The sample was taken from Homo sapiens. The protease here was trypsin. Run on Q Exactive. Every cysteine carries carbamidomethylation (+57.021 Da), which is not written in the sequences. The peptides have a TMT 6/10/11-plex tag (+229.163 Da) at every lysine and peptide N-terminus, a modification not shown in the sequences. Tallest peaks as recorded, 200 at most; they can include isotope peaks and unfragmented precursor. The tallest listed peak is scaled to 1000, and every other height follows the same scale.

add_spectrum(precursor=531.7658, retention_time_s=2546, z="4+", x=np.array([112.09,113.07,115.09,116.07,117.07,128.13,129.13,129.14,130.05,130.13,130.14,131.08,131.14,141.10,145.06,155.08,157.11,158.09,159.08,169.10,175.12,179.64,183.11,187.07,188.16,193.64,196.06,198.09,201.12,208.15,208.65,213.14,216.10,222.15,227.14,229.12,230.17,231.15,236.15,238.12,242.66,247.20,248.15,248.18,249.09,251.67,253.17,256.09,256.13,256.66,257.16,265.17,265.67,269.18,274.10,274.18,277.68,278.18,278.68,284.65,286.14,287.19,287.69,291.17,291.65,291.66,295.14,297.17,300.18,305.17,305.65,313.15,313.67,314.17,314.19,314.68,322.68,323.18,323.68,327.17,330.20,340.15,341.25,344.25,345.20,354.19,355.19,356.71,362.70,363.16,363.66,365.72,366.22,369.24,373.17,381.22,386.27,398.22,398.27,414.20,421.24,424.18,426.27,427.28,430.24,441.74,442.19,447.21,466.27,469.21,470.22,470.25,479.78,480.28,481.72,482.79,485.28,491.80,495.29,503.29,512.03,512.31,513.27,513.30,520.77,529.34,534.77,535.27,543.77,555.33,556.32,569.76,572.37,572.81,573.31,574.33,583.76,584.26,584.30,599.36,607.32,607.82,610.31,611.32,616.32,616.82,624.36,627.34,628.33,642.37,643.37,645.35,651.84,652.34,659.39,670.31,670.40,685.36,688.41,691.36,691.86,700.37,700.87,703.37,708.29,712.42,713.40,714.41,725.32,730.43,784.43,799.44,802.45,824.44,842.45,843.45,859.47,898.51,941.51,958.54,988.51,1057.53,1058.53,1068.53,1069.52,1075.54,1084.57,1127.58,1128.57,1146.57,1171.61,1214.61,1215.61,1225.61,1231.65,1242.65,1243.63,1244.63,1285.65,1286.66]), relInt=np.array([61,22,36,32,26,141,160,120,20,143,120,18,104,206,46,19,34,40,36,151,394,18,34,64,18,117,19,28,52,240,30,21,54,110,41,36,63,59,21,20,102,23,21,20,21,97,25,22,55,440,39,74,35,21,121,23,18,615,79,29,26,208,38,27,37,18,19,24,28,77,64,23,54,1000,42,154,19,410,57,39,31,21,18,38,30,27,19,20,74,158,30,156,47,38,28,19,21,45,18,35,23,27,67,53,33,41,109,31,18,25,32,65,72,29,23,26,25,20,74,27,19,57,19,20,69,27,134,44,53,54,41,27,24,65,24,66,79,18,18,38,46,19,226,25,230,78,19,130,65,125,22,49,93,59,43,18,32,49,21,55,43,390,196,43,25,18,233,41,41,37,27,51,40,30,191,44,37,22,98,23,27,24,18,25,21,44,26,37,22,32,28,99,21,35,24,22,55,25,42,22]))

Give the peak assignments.
y1 175.12
y4 572.37
y5 659.39
y5²⁺ 330.20
y6 730.43
y6²⁺ 365.72
y7 859.47
y7²⁺ 430.24
y8 958.54
y8²⁺ 479.78
y10²⁺ 572.81
y11 1231.65
y11²⁺ 616.32
y12²⁺ 651.84
y13²⁺ 700.37
b1 386.27
b1²⁺ 193.64
b2²⁺ 222.15
b3²⁺ 305.65
b4 725.32
b4²⁺ 363.16
b6²⁺ 447.21
b9²⁺ 583.76
y1-H2O 157.11
y1-NH3 158.09
y2-NH3 314.19
y3-NH3 427.28
y4-NH3 555.33
y5-NH3 642.37
y6-H2O 712.42
y6-NH3 713.40
y6-H2O²⁺ 356.71
y7-NH3 842.45
y7-H2O²⁺ 421.24
y8-NH3 941.51
y10-NH3 1127.58
y11-NH3 1214.61
y11-H2O²⁺ 607.32
y12-NH3 1285.65
y13-H2O²⁺ 691.36
b2-NH3 426.27
b3-H3PO4 512.31
b3-H3PO4²⁺ 256.66
b4-H3PO4 627.34
b4-NH3 708.29
b4-H3PO4²⁺ 314.17
b5-H3PO4²⁺ 362.70
b6-H3PO4²⁺ 398.22
b7-H3PO4²⁺ 441.74
b7-H2O²⁺ 481.72
b8-H3PO4²⁺ 470.25
b9-H3PO4 1068.53
b9-H3PO4²⁺ 534.77
b10-H3PO4²⁺ 584.30
SG-CO internal 117.07
AS-CO internal 131.08
PA-CO internal 141.10
SG internal 145.06
AS internal 159.08
PA internal 169.10
GE internal 187.07
SQ-H2O internal 198.09
EV-CO internal 201.12
SQ internal 216.10
EV internal 229.12
PAS-H2O internal 238.12
SGE-H2O internal 256.09
PAS internal 256.13
SGE internal 274.10
GEV internal 286.14
PASG internal 313.15
SGEV internal 373.17
PASGE internal 442.19
SQLR internal 485.28
R-NH3 immonium 112.09
intact tag 230.17
tag reporter 128.13
tag reporter 129.13
tag reporter 129.14
tag reporter 130.13
tag reporter 130.14
tag reporter 131.14
b3-H3PO4²⁺+i 257.16
b4-H3PO4²⁺+i 314.68
b4²⁺+i 363.66
y6²⁺+i 366.22
y8²⁺+i 480.28
b9-H3PO4²⁺+i 535.27
y10²⁺+i 573.31
b9²⁺+i 584.26
y11-H2O²⁺+i 607.82
y11²⁺+i 616.82
y5-NH3+i 643.37
y12²⁺+i 652.34
y13-H2O²⁺+i 691.86
y13²⁺+i 700.87
y6-NH3+i 714.41
y7-NH3+i 843.45
b9-H3PO4+i 1069.52
y11-NH3+i 1215.61
y12-NH3+i 1286.66

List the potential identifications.
RGS[Phospho]DPASGEVEASQLRR
Conf.: 0.99
Could also be: none found

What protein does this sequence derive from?
Transmembrane protein 40 (TMEM40, Q8WWA1), residues 135 to 151.

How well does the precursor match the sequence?
The calculated m/z comes out at 531.7654, for an error of +0.8 ppm.

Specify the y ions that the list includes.
y1, y4, y5, y6, y7, y8, y10, y11, y12 and y13.